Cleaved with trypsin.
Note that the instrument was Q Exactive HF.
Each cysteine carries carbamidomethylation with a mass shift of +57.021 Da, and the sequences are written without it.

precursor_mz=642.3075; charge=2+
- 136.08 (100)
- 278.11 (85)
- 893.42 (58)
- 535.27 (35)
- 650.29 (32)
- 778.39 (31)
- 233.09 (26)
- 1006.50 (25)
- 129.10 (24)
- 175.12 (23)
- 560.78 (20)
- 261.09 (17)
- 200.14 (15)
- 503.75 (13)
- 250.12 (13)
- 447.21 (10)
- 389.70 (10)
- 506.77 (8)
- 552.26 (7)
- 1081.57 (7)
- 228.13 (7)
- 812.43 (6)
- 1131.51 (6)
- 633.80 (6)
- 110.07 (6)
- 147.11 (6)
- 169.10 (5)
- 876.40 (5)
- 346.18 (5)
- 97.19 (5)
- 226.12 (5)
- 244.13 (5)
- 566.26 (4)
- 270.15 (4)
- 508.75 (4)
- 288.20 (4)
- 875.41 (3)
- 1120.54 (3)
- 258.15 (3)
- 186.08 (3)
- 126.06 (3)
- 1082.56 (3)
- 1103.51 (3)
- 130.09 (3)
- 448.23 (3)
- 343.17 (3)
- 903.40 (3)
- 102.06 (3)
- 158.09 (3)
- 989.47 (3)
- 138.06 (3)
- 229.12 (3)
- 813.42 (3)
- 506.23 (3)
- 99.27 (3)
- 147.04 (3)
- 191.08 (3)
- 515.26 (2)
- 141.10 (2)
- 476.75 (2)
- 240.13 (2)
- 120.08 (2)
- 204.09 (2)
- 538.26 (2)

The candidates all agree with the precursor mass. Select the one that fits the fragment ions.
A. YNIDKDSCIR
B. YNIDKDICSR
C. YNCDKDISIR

A fits best. b and y ions matched in the spectrum: 15 for A, 13 for B and 7 for C.

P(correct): 0.99
Peak labels:
- Y immonium, 136.08
- b2, 278.11
- y7, 893.42
- y4, 535.27
- y5, 650.29
- y6, 778.39
- y8, 1006.50
- y1, 175.12
- y9(2+), 560.78
- b2-NH3, 261.09
- internal-NI-CO, 200.14
- y8(2+), 503.75
- a2, 250.12
- y7(2+), 447.21
- y6(2+), 389.70
- y9-NH3(2+), 552.26
- internal-NI, 228.13
- precursor-NH3(2+), 633.80
- internal-DK, 244.13
- y2, 288.20
- y7-H2O, 875.41
- y9, 1120.54
- y9-NH3, 1103.51
- y3, 448.23
- y1-NH3, 158.09
- y8-NH3, 989.47
- internal-ID, 229.12
- b4, 506.23